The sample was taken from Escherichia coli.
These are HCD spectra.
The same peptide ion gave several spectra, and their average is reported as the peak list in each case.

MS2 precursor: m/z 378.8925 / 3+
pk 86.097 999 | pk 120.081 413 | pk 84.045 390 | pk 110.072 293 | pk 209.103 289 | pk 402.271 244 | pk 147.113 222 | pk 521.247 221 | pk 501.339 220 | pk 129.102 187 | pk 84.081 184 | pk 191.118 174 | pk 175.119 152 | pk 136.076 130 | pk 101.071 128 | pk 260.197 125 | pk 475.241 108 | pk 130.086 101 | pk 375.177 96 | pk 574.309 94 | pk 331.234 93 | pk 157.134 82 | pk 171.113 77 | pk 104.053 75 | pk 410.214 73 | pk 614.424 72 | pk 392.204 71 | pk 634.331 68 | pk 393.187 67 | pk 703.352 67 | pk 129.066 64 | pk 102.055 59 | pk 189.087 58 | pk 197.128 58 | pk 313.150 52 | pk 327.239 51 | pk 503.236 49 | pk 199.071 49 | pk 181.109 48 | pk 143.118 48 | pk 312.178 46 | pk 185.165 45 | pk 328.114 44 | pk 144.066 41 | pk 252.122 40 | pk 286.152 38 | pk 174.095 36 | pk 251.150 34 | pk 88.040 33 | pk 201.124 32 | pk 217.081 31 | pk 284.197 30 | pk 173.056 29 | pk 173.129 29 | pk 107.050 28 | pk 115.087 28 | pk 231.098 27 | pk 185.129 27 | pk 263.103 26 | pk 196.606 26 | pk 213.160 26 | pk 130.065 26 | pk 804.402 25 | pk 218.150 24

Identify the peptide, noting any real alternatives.
#1 HAPSQIVAAIK, near certain

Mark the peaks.
| m/z | ion |
|---|---|
| 86.097 | imm L/I |
| 84.045 | imm Q-NH3 |
| 110.072 | imm H |
| 209.103 | b2 |
| 402.271 | y4 |
| 147.113 | y1 |
| 521.247 | b5 |
| 501.339 | y5 |
| 129.102 | y1-H2O |
| 84.081 | imm K-NH3 |
| 101.071 | imm Q |
| 260.197 | y2 |
| 130.086 | y1-NH3 |
| 375.177 | b4-H2O |
| 331.234 | y3 |
| 157.134 | int. AI-CO |
| 171.113 | int. VA |
| 614.424 | y6 |
| 634.331 | b6 |
| 393.187 | b4 |
| 313.150 | int. PSQ |
| 503.236 | b5-H2O |
| 181.109 | a2 |
| 143.118 | int. VA-CO |
| 185.165 | int. IV-CO |
| 252.122 | b5-H2O++ |
| 284.197 | int. IVA |
| 185.129 | int. AI |
| 213.160 | int. IV |

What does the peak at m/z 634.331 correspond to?
m/z: 634.331 | Ion: b6 | Description: the first 6 residues (HAPSQI), charge 1+

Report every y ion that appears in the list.
y1, y2, y3, y4, y5 and y6.